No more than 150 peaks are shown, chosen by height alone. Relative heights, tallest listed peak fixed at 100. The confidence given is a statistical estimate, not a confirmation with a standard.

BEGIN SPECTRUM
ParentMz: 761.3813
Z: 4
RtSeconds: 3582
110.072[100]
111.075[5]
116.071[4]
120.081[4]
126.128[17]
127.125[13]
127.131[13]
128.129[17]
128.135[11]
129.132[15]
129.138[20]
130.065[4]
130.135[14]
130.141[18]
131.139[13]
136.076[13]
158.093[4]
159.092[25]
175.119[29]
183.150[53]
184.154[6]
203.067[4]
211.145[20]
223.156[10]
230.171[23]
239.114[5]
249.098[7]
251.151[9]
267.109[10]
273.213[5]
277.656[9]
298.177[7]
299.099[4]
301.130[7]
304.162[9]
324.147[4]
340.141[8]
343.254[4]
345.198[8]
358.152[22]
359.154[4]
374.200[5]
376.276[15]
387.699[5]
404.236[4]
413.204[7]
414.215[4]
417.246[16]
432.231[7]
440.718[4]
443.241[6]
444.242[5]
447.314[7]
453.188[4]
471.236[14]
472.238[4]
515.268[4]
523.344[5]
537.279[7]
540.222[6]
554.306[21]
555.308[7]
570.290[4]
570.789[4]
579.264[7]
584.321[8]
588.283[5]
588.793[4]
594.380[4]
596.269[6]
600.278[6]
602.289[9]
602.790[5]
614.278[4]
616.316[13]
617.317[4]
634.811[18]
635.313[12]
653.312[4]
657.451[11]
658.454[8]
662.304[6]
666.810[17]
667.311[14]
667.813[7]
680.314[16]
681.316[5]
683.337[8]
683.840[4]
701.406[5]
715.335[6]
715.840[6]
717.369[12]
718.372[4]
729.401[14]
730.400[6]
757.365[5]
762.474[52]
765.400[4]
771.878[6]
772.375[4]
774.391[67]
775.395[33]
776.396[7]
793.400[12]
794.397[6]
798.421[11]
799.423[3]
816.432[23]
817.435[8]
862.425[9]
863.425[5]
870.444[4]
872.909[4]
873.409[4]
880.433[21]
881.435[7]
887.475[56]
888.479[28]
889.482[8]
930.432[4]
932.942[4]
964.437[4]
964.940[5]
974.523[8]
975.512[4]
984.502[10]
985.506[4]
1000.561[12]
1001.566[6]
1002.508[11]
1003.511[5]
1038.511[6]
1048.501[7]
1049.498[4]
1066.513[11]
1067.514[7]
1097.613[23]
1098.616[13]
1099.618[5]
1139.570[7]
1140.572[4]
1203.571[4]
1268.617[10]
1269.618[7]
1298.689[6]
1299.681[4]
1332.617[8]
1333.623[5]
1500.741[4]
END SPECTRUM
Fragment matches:
* 175.12 = y_1
* 304.16 = y_2
* 417.25 = y_3
* 554.31 = y_4
* 277.66 = y_4 2+
* 717.37 = y_5
* 774.39 = y_6
* 387.70 = y_6 2+
* 887.48 = y_7
* 1000.56 = y_8
* 1097.61 = y_9
* 1298.69 = y_12
* 1500.74 = y_14
* 345.20 = b_1
* 432.23 = b_2
* 579.26 = b_3
* 680.31 = b_4
* 793.40 = b_5
* 880.43 = b_6
* 1066.51 = b_7
* 1203.57 = b_8
* 602.29 = b_8 2+
* 1332.62 = b_9
* 666.81 = b_9 2+
* 715.34 = b_10 2+
* 771.88 = b_11 2+
* 872.91 = b_13 2+
* 158.09 = y_1-NH3
* 537.28 = y_4-NH3
* 757.37 = y_6-NH3
* 870.44 = y_7-NH3
* 798.42 = y_15-H2O 2+
* 414.22 = b_2-H2O
* 515.27 = b_3-CH4SO
* 616.32 = b_4-CH4SO
* 662.30 = b_4-H2O
* 729.40 = b_5-CH4SO
* 816.43 = b_6-CH4SO
* 862.43 = b_6-H2O
* 1002.51 = b_7-CH4SO
* 1048.50 = b_7-H2O
* 1139.57 = b_8-CH4SO
* 1268.62 = b_9-CH4SO
* 964.44 = b_16-H2O 2+
* 404.24 = a_2
* 765.40 = a_5
* 1038.51 = a_7
* 183.15 = internal PL-CO
* 203.07 = internal SD
* 211.15 = internal PL
* 223.16 = internal HI-CO
* 239.11 = internal HE-CO
* 249.10 = internal HE-H2O
* 251.15 = internal HI
* 267.11 = internal HE
* 298.18 = internal PLS
* 301.13 = internal YH
* 324.15 = internal WH
* 358.15 = internal GYH
* 413.20 = internal PLSD
* 453.19 = internal WHE
* 471.24 = internal LGYH
* 540.22 = internal SWHE
* 110.07 = Imm-H
* 136.08 = Imm-Y
* 159.09 = Imm-W
* 230.17 = tag ion
* 126.13 = tag reporter
* 127.13 = tag reporter
* 127.13 = tag reporter
* 128.13 = tag reporter
* 128.14 = tag reporter
* 129.13 = tag reporter
* 129.14 = tag reporter
* 130.14 = tag reporter
* 130.14 = tag reporter
* 131.14 = tag reporter
* 111.08 = Imm-H M+1
* 184.15 = internal PL-CO M+1
* 359.15 = internal GYH M+1
* 472.24 = internal LGYH M+1
* 555.31 = y_4 M+1
* 602.79 = b_8 2+ M+1
* 617.32 = b_4-CH4SO M+1
* 667.31 = b_9 2+ M+1
* 667.81 = b_9 2+ M+2
* 681.32 = b_4 M+1
* 715.84 = b_10 2+ M+1
* 718.37 = y_5 M+1
* 730.40 = b_5-CH4SO M+1
* 772.38 = b_11 2+ M+1
* 775.40 = y_6 M+1
* 776.40 = y_6 M+2
* 794.40 = b_5 M+1
* 817.44 = b_6-CH4SO M+1
* 863.43 = b_6-H2O M+1
* 873.41 = b_13 2+ M+1
* 881.44 = b_6 M+1
* 888.48 = y_7 M+1
* 889.48 = y_7 M+2
* 964.94 = b_16-H2O 2+ M+1
* 1001.57 = y_8 M+1
* 1003.51 = b_7-CH4SO M+1
* 1049.50 = b_7-H2O M+1
* 1067.51 = b_7 M+1
* 1098.62 = y_9 M+1
* 1099.62 = y_9 M+2
* 1140.57 = b_8-CH4SO M+1
* 1269.62 = b_9-CH4SO M+1
* 1333.62 = b_9 M+1
Ranking:
1) (tmt)-DSM(ox)TISWHEPLSDGGSPILGYHIER: 99%
Mods: a TMT 6/10/11-plex tag on the N-terminus and oxidation on M3; Calculated monoisotopic mass: 3041.4756 Da; Precursor mass error: +6.7 ppm; Bonds covered: 21 of 24; Protein's organism: Mus musculus; Residues whose order the peaks leave open: S12-D13, G14-S16

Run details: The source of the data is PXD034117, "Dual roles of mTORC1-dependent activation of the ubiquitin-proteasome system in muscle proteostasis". Organism of origin: Mus musculus. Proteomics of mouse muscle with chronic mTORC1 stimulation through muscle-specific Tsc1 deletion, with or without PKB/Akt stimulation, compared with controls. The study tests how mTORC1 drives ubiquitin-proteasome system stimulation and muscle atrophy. Sample details: material: skeletal muscle. Digestion enzyme: trypsin. Note that the instrument was Q Exactive HF.